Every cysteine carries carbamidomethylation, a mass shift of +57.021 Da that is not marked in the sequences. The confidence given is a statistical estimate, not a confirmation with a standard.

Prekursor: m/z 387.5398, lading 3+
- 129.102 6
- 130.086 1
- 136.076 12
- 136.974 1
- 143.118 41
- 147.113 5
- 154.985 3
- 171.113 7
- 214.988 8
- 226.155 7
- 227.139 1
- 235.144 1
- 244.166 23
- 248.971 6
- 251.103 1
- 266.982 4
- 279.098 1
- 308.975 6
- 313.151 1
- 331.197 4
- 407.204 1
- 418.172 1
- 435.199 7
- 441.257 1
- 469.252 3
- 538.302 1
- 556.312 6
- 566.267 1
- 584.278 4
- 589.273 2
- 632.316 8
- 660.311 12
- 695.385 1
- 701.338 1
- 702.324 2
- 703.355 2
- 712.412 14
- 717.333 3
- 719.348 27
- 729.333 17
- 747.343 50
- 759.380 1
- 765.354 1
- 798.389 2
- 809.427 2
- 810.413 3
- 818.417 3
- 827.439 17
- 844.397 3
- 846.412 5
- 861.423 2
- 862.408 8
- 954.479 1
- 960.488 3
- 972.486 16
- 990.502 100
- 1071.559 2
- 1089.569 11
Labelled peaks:
- 147.113: y1+ +K
- 244.166: y2+ +P
- 331.197: y3+ +S
- 556.312: y6+ +PGA
- 712.412: y7+ +R
- 827.439: y8+ +D
- 990.502: y9+ +Y
- 1089.569: y10+ +V
- 171.113: b2+ +AV
- 759.380: b7+
- 129.102: y1-H2O+
- 130.086: y1-NH3+
- 226.155: y2-H2O+
- 227.139: y2-NH3+
- 538.302: y6-H2O+
- 695.385: y7-NH3+
- 809.427: y8-H2O+
- 810.413: y8-NH3+
- 972.486: y9-H2O+
- 1071.559: y10-H2O+
- 143.118: a2+
- 251.103: internal YD-CO
- 279.098: internal YD
- 313.151: internal PGAS
- 435.199: internal YDR
- 136.076: Imm-Y
Possible sequences:
1. AVYDRPGASPK (99%)
Mods: none
Calculated mass: 1159.5986 Da
Precursor error: -0.9 ppm
Explained intensity: 60%
Bonds covered: 9 of 10
Protein: Nuclear pore complex protein Nup160 (NUP160, Q12769)
Taxon: Homo sapiens
Order taken from the database: P6-G7

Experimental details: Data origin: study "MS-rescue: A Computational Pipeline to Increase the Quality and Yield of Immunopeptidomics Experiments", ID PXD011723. Sample source (organism): Homo sapiens. Sample details: strain: Jurkat; material: cells; health: T-cell acute lymphoblastic leukemia; treatment: lysis with sodium deoxycholate; dose: 0.25% (w/v); extract: HLA class I immunoprecipitation (W6/32); fraction: pooled odd fractions. Digestion: none; peptides measured without protease treatment. The measurements were made on Orbitrap Fusion Lumos.